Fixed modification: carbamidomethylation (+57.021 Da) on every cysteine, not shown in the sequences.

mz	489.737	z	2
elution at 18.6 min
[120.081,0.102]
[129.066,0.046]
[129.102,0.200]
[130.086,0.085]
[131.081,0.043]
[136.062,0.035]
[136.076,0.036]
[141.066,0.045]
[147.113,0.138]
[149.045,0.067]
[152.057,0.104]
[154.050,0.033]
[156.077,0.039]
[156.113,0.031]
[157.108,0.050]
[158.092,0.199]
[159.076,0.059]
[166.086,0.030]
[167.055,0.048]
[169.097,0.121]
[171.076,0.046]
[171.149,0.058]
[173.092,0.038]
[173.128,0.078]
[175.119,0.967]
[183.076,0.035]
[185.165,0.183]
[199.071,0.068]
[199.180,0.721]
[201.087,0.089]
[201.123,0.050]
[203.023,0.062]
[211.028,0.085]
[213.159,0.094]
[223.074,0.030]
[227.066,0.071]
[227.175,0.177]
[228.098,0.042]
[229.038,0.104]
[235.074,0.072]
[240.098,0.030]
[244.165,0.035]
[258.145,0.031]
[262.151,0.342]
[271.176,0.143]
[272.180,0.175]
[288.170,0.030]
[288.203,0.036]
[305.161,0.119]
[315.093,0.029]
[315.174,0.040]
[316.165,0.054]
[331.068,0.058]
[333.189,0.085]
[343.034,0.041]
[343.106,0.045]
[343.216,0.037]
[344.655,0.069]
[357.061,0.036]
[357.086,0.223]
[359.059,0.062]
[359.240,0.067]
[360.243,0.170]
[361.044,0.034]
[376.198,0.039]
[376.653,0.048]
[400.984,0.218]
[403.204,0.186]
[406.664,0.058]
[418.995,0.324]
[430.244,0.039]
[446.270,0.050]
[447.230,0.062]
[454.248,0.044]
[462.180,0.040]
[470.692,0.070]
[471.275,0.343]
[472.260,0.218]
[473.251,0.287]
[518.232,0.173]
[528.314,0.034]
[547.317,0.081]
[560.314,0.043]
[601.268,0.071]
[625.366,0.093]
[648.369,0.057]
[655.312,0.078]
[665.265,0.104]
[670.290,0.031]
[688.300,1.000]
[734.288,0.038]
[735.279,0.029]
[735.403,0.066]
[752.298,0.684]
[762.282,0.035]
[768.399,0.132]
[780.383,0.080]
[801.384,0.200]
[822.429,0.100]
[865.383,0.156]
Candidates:
* ILSM[+15.9949]DNNR 99%
Theoretical neutral mass: 977.4600 Da
Share of listed intensity explained: 41%
Bond coverage: 6 of 7
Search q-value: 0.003
Observed mass: 977.459 Da
Termini: one end was not made by the enzyme
Order not shown by the fragments: none
Peak identities: 175.119 (y1); 403.204 (y3); 518.232 (y4); 665.265 (y5); 752.298 (y6); 376.653 (y6^2); 865.383 (y7); 227.175 (b2); 157.108 (y1-H2O); 158.092 (y1-NH3); 601.268 (y5-CH4SO); 688.300 (y6-CH4SO); 734.288 (y6-H2O); 735.279 (y6-NH3); 344.655 (y6-CH4SO^2); 801.384 (y7-CH4SO); 199.180 (a2)

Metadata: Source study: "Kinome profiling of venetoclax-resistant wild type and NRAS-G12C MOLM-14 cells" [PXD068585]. Origin (species): Homo sapiens. The sample: strain: MOLM-14; material: cells; genotype: NRAS G12C; extract: multiplexed kinase inhibitor bead enrichment. The proteins had been digested by trypsin. Instrument: Q Exactive HF; fragmentation: HCD.